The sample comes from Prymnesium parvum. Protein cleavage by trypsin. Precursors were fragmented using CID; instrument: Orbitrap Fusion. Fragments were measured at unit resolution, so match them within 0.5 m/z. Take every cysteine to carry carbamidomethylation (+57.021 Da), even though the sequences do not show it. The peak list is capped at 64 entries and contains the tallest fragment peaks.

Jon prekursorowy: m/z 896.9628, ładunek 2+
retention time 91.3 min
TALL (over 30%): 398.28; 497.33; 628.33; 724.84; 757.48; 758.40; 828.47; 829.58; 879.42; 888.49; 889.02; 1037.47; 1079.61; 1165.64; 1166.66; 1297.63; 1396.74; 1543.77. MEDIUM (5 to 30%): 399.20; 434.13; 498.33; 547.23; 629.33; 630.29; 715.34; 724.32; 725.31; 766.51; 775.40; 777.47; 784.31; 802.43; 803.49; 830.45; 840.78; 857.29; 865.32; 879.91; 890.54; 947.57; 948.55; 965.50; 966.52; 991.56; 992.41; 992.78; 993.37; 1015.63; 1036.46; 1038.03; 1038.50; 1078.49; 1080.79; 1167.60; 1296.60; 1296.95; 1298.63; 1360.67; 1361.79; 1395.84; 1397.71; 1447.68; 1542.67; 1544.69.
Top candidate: IHFVMSSYAPIISAEK
Probability correct: 0.99
Other contenders: none close
Mods: none | Error: -6.6 ppm | Explained intensity: 27% | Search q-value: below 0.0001 | Neutral mass: 1791.911 Da
Fragment matches: 398.28 -> b3+; 399.20 -> b3+ M+1; 434.13 -> y4+; 497.33 -> b4+; 547.23 -> y5+; 628.33 -> b5+; 715.34 -> b6+; 757.48 -> y7+; 784.31 -> b7-H2O+; 802.43 -> b7+; 828.47 -> y8+; 965.50 -> b8+; 991.56 -> y9+; 1036.46 -> b9+; 1078.49 -> y10+; 1165.64 -> y11+; 1296.60 -> y12+; 1395.84 -> y13+; 1542.67 -> y14+